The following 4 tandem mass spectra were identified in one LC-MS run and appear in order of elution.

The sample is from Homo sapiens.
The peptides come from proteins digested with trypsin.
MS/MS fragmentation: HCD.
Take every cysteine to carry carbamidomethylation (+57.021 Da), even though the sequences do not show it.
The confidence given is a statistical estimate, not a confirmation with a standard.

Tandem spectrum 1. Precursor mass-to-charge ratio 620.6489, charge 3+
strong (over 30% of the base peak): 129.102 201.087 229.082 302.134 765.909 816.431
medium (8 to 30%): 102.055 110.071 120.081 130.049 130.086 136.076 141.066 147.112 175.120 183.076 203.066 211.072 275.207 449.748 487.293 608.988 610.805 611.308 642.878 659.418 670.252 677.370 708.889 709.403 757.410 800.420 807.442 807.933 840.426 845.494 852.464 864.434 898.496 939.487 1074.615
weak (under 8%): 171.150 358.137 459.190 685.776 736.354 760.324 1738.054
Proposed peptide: [Acetyl]-DATNDQVTKDAAEAIKK
ID confidence: very high, 99%
Theoretical neutral mass: 1858.9272 Da | Precursor mass error: -1.3 ppm
Peak annotations: immonium E at 102.055; y1-H2O at 129.102; a1 at 130.049; y1-NH3 at 130.086; y1 at 147.112; a2 at 201.087; b2-H2O at 211.072; b2 at 229.082; y2 at 275.207; a3 at 302.134; int(NDQ) at 358.137; y9²⁺ at 487.293; y13²⁺ at 708.889; y14²⁺ at 765.909; y15²⁺ at 816.431; y10 at 1074.615

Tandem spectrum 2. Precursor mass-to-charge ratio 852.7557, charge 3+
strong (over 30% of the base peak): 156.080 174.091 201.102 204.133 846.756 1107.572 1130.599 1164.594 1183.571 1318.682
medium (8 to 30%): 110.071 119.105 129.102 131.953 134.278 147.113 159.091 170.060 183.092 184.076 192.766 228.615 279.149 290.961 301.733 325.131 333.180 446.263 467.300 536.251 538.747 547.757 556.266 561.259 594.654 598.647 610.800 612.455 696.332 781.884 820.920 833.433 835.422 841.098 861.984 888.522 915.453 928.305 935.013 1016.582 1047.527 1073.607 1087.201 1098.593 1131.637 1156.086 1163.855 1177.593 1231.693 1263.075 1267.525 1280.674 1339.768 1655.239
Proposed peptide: [Acetyl]-WNTEDKVSHVSTGGGASLELLEGK
ID confidence: high, 90%
Theoretical neutral mass: 2555.2504 Da | Precursor mass error: -2.0 ppm
Peak annotations: immonium H at 110.071; y1-H2O at 129.102; y1 at 147.113; immonium W at 159.091; a1 at 201.102; y2 at 204.133; b2-H2O at 325.131; y3 at 333.180; y4 at 446.263; b9-H2O²⁺ at 561.259; b10-H2O²⁺ at 610.800; precursor-H2O³⁺ at 846.756; y19²⁺ at 935.013; y10 at 1016.582; y22²⁺ at 1107.572; y12 at 1130.599; y23-NH3²⁺ at 1156.086; y23²⁺ at 1164.594; y14 at 1318.682

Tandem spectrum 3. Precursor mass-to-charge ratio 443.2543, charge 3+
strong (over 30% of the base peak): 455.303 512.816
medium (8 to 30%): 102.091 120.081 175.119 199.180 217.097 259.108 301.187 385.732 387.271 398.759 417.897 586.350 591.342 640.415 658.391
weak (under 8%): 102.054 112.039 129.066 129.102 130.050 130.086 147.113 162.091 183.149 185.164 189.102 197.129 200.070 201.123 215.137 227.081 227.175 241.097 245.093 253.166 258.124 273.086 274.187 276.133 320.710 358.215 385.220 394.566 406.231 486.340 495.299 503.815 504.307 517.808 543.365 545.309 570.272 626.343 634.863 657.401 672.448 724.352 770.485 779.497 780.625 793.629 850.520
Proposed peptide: [Acetyl]-NFDLRPGVIVR
ID confidence: very high, 99%
Theoretical neutral mass: 1326.7408 Da | Precursor mass error: +0.2 ppm
Peak annotations: immonium F at 120.081; a1 at 129.066; y1 at 175.119; y2 at 274.187; a2 at 276.133; y6²⁺ at 320.710; int(DLR) at 385.220; y3 at 387.271; y7²⁺ at 398.759; y8²⁺ at 455.303; y4 at 486.340; y9-H2O²⁺ at 503.815; y9-NH3²⁺ at 504.307; y9²⁺ at 512.816; y5 at 543.365; y10²⁺ at 586.350; y6 at 640.415

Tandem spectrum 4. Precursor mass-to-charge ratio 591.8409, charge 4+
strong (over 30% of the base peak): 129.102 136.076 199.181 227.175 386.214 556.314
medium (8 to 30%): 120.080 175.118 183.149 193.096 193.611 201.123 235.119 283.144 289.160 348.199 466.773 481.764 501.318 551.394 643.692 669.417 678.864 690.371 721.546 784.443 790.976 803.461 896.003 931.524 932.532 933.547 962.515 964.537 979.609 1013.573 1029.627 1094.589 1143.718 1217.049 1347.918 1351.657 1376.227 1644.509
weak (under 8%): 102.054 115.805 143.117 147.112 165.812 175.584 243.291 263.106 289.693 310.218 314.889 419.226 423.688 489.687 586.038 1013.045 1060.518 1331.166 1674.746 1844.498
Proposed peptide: LILPHVDIQLKYFDLGLPNR
ID confidence: very high, 99%
Theoretical neutral mass: 2363.3365 Da | Precursor mass error: -0.9 ppm
Peak annotations: immonium F at 120.080; immonium Y at 136.076; y1 at 175.118; y3²⁺ at 193.611; a2 at 199.181; b2 at 227.175; int(PH) at 235.119; int(FD) at 263.106; y2 at 289.160; y3 at 386.214; y5 at 556.314; y6 at 669.417; y7 at 784.443; b13²⁺ at 790.976; y15²⁺ at 896.003; b16²⁺ at 933.547; y16²⁺ at 964.537; y17²⁺ at 1013.045; b9 at 1029.627